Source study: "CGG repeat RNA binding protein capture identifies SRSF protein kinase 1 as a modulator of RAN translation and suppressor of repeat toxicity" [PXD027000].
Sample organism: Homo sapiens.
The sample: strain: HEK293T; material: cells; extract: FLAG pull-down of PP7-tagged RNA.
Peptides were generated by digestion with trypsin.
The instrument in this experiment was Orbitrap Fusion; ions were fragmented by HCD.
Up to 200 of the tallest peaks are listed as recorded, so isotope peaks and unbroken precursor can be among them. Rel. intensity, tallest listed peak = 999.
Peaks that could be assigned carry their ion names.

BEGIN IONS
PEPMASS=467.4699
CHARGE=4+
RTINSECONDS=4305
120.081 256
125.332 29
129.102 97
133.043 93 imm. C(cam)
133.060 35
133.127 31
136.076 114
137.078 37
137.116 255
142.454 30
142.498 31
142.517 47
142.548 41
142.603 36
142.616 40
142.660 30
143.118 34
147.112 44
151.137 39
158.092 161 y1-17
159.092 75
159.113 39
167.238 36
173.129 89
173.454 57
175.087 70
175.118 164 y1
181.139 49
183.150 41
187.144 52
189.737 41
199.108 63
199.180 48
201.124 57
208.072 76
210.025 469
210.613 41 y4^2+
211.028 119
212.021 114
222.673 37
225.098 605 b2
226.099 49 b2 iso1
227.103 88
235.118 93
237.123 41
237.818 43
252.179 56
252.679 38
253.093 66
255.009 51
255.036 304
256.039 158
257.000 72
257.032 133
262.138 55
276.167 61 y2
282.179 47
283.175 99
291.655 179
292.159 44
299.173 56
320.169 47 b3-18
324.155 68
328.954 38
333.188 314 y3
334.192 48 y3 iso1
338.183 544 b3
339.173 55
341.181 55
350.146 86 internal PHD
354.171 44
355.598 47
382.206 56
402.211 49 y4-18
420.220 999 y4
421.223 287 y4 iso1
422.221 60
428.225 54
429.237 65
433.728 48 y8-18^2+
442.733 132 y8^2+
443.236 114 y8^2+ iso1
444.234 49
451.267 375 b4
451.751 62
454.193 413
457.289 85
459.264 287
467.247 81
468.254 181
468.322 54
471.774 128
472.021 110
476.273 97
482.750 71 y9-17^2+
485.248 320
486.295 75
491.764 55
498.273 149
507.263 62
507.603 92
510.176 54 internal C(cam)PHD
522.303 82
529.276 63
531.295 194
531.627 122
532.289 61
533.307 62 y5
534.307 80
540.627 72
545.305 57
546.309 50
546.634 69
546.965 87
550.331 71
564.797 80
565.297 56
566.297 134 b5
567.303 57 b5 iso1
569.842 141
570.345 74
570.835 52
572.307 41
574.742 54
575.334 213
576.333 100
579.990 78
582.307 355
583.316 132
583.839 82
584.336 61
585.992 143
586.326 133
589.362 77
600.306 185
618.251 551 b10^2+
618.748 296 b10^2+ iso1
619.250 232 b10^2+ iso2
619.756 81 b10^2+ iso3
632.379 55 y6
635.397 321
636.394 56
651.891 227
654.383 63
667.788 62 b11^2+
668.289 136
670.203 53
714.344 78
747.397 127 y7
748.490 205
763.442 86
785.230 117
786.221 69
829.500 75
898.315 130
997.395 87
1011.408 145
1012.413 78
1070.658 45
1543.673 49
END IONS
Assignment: SHLLN(deam)C(cam)C(cam)PHDVLSGTR
How sure: secure
Competing matches: none close
Formula: C76H123N25O26S2
Mass error: -0.4 ppm
Protein match: Putative RNA-binding protein Luc7-like 2 (LUC7L2, Q9Y383)
Protein's organism: Homo sapiens
Measured neutral mass: 1865.850 Da
Order not shown by the fragments: S1-H2, C6-P8